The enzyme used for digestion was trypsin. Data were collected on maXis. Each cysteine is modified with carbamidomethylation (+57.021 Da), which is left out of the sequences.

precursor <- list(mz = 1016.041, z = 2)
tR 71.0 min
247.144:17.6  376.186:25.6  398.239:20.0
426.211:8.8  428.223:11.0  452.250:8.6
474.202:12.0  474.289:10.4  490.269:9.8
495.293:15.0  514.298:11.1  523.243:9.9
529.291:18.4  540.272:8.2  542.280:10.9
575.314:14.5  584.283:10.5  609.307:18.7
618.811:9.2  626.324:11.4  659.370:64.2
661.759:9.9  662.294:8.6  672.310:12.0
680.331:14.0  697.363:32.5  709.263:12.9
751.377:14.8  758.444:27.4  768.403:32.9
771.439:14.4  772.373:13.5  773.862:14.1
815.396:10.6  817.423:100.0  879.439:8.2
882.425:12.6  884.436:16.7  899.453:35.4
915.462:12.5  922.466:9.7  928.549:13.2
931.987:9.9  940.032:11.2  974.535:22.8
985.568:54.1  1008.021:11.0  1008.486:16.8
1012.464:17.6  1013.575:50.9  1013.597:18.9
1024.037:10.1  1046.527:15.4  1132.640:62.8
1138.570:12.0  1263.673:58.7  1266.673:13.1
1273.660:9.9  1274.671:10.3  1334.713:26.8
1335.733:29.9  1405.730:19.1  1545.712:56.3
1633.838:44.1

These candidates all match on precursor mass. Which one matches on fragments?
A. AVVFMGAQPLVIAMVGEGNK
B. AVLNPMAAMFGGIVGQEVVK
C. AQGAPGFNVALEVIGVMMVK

The answer is B, AVLNPMAAMFGGIVGQEVVK. Ion types: b and y; matched: 0 for A, 19 for B and 0 for C.

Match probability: 99%
Fragment matches: y4 at 474.289, y6 at 659.370, y7 at 758.444, y9 at 928.549, y10 at 985.568, y11 at 1132.640, y12 at 1263.673, y13 at 1334.713, y14 at 1405.730, y16 at 1633.838, y16 2+ at 817.423, b4 at 398.239, b5 at 495.293, b6 at 626.324, b7 at 697.363, b8 at 768.403, b9 at 899.453, b10 at 1046.527, b13 at 1273.660, y18-NH3 2+ at 922.466, b6-NH3 at 609.307, b7-NH3 at 680.331, b8-NH3 at 751.377, b9-NH3 at 882.425, b13 iso1 at 1274.671